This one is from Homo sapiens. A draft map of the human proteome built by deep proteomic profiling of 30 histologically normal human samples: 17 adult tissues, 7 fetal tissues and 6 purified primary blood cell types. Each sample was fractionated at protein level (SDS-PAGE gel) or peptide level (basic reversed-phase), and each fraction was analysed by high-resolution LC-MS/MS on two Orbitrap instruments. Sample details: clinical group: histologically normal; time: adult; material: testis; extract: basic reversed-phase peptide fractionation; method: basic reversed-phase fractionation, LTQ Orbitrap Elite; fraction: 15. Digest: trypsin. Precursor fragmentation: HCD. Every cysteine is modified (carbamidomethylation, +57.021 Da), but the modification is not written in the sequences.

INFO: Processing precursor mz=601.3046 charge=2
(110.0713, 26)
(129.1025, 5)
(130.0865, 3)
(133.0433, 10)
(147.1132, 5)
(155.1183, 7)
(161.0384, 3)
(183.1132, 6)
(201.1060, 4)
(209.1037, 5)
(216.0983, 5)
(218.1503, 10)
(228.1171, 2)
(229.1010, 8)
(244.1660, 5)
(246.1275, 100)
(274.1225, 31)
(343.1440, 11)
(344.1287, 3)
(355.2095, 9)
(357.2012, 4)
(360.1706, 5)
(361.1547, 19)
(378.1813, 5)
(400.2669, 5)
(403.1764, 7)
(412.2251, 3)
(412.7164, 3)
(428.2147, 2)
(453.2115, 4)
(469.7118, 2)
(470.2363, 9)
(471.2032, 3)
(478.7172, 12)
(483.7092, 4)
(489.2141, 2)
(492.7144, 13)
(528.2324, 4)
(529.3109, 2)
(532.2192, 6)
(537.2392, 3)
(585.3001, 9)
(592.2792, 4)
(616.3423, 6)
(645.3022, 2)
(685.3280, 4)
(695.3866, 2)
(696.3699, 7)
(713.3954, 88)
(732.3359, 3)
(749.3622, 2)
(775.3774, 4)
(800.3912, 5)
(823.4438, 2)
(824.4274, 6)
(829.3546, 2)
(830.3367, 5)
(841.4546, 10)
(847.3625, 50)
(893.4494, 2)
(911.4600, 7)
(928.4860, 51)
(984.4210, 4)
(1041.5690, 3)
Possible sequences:
1) CLSQPSERPK - confident
Modifications: only the fixed ones
Formula: C49H84N16O17S
Error: +2.1 ppm
Share of listed intensity explained: 63%
Backbone bonds with an ion: 9 of 9
Protein: Acrosomal protein KIAA1210 (KIAA1210, Q9ULL0)
Organism: Homo sapiens
Precursor neutral mass: 1200.595 Da
Residues whose order the peaks leave open: none
Peaks accounted for:
m/z 147.1132: y1
m/z 244.1660: y2
m/z 400.2669: y3
m/z 529.3109: y4
m/z 616.3423: y5
m/z 713.3954: y6
m/z 357.2012: y6^2
m/z 841.4546: y7
m/z 928.4860: y8
m/z 1041.5690: y9
m/z 274.1225: b2
m/z 361.1547: b3
m/z 489.2141: b4
m/z 129.1025: y1-H2O
m/z 130.0865: y1-NH3
m/z 695.3866: y6-H2O
m/z 696.3699: y6-NH3
m/z 823.4438: y7-H2O
m/z 824.4274: y7-NH3
m/z 412.2251: y7-H2O^2
m/z 412.7164: y7-NH3^2
m/z 911.4600: y8-NH3
m/z 343.1440: b3-H2O
m/z 471.2032: b4-H2O
m/z 133.0433: a1
m/z 246.1275: a2
m/z 216.0983: int(SQ)
m/z 470.2363: int(PSER)